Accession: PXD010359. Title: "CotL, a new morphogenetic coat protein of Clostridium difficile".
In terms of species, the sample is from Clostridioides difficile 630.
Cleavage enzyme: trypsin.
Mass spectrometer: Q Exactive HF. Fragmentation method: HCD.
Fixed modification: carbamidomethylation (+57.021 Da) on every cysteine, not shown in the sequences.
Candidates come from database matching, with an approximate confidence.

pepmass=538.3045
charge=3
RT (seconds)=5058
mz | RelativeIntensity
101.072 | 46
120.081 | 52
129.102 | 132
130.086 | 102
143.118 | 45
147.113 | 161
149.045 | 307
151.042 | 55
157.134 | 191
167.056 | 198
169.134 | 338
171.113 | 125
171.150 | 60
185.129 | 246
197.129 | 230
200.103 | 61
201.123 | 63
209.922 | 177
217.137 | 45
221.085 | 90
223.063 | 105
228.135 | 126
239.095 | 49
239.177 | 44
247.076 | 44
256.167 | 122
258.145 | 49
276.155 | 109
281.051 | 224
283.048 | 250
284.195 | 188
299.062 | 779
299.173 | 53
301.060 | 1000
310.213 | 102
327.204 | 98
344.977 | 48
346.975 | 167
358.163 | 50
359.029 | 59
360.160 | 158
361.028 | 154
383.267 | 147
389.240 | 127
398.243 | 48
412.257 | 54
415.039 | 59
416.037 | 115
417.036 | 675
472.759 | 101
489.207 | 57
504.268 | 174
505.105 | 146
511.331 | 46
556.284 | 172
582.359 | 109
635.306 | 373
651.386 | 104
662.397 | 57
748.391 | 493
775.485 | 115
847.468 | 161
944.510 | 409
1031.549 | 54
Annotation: y1 = 147.113 | y2 = 276.155 | y3 = 389.240 | y4 = 504.268 | y5 = 635.306 | y6 = 748.391 | y7 = 847.468 | y8 = 944.510 | y8(2+) = 472.759 | y9 = 1031.549 | b2 = 185.129 | b3 = 284.195 | b4 = 383.267 | b5 = 511.331 | b6 = 582.359 | y1-18 = 129.102 | y1-17 = 130.086 | y2-18 = 258.145 | b7-18 = 651.386 | a2 = 157.134 | internal VQA = 299.173 | internal PVI = 310.213 | internal VVQ = 327.204 | internal DLE = 358.163 | internal IMD = 360.160 | internal AVVQ = 398.243 | internal PVIMD = 556.284 | immonium Q = 101.072
Possible peptides:
  IAVVQASPVIMDLEK: almost certain, 99%
Elemental formula: C72H125N17O22S | Calculated monoisotopic mass: 1611.8906 Da | Mass error: +0.7 ppm | Species: Clostridioides difficile | Order not shown by the fragments: I1-A2